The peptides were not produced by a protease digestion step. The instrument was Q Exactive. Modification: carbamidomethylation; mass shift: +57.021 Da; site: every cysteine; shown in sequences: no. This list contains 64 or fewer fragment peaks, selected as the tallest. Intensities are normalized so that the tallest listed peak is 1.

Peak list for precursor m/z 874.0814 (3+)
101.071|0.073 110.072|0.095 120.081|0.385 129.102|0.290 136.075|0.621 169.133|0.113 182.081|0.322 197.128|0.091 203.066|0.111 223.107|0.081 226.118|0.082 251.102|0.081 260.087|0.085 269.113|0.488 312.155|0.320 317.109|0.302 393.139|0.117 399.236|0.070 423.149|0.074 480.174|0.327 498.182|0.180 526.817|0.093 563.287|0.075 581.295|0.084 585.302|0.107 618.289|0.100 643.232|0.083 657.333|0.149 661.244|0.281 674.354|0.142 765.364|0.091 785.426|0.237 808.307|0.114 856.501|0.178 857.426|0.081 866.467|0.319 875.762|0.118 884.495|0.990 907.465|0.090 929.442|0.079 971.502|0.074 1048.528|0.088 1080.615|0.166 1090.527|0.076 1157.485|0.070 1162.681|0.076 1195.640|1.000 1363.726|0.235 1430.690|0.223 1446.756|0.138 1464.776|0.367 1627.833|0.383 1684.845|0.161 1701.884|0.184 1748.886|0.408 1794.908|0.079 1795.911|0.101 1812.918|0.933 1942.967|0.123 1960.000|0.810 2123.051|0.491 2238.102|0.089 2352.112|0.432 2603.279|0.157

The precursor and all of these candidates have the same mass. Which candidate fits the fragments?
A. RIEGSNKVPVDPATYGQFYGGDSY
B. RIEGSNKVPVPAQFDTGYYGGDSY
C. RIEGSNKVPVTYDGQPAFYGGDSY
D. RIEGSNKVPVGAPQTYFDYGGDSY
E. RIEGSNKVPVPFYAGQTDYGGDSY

Best fit: A

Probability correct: 99%
Interpreted peaks:
imm. Q: 101.071
imm. F: 120.081
imm. Y: 136.075
VP-CO internal: 169.133
y1: 182.081
VP internal: 197.128
DS internal: 203.066
y2-H2O: 251.102
GDS internal: 260.087
y2: 269.113
PVD internal: 312.155
GGDS internal: 317.109
YGGD internal: 393.139
b3: 399.236
y4-H2O: 423.149
y5-H2O: 480.174
y5: 498.182
PVDPAT internal: 581.295
PATYGQ internal: 618.289
y6-H2O: 643.232
b6: 657.333
y6: 661.244
b7: 785.426
y7: 808.307
a8: 856.501
b8: 884.495
b18-H2O 2+: 971.502
b10: 1080.615
b20 2+: 1090.527
b11: 1195.640
b13: 1363.726
b14-H2O: 1446.756
b14: 1464.776
b15: 1627.833
b16: 1684.845
b17-H2O: 1794.908
b17-NH3: 1795.911
b17: 1812.918
b18-NH3: 1942.967
b18: 1960.000
b19: 2123.051
b22: 2352.112